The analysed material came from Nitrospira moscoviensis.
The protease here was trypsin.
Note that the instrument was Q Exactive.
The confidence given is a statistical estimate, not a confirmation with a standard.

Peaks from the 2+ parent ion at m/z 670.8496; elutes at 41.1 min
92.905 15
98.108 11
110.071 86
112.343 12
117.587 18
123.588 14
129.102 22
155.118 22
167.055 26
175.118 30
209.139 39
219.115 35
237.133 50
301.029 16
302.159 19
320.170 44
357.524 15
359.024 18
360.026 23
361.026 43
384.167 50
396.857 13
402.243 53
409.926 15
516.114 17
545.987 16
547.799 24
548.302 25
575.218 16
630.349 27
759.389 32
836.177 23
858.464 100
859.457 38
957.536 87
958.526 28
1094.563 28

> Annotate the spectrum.
y1 +R 175.118, y4 +VAG 402.243, y6 +LD 630.349, y7 +E 759.389, y8 +V 858.464, y9 +V 957.536, y10²⁺ +H 547.799, b3 +M(+15.99)VH 384.167, b3-CH4SO 320.170, a2 219.115, internal VH-CO 209.139, internal VH 237.133, imm. H 110.071, y10²⁺ 13C 548.302

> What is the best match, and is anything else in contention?
M(+15.99)VHVVELDVAGR - almost certain

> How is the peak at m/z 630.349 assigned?
mz=630.349; ion=y6; description=the last 6 residues (LDVAGR), charge 1+